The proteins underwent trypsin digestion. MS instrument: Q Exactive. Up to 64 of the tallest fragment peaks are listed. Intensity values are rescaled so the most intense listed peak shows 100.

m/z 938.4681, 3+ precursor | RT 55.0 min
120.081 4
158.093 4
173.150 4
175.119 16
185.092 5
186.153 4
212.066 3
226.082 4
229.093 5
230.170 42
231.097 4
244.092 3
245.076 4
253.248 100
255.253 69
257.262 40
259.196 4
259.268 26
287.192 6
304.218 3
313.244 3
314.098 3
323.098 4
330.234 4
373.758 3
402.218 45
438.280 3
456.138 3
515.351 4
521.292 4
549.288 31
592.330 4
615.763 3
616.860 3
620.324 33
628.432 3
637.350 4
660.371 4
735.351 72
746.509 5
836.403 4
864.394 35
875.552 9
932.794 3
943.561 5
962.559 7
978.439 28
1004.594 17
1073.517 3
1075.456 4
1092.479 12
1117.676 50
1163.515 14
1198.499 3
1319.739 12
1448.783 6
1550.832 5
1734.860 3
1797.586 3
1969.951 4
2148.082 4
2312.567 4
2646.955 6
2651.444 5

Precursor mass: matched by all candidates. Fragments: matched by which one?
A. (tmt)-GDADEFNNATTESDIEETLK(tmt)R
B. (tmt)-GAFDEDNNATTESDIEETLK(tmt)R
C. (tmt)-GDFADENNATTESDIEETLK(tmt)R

(tmt)-GDFADENNATTESDIEETLK(tmt)R, labeled C. b and y ions matched in the spectrum: 17 for A, 17 for B and 20 for C.

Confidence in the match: 99%
Fragment assignments: 175.119 (y1+) | 746.509 (y4+) | 373.758 (y4++) | 875.552 (y5+) | 438.280 (y5++) | 1004.594 (y6+) | 1117.676 (y7+) | 616.860 (y8++) | 1319.739 (y9+) | 660.371 (y9++) | 1448.783 (y10+) | 287.192 (b1+) | 402.218 (b2+) | 549.288 (b3+) | 620.324 (b4+) | 735.351 (b5+) | 864.394 (b6+) | 978.439 (b7+) | 1092.479 (b8+) | 1163.515 (b9+) | 158.093 (y1-NH3+) | 515.351 (y2-NH3+) | 628.432 (y3-NH3+) | 1075.456 (b8-NH3+) | 259.196 (a1+) | 521.292 (a3+) | 592.330 (a4+) | 836.403 (a6+) | 932.794 (p-NH3+++) | 226.082 (internal EN-H2O) | 229.093 (internal NN) | 231.097 (internal TE) | 244.092 (internal EN) | 245.076 (internal DE) | 120.081 (imm F) | 230.170 (whole tag)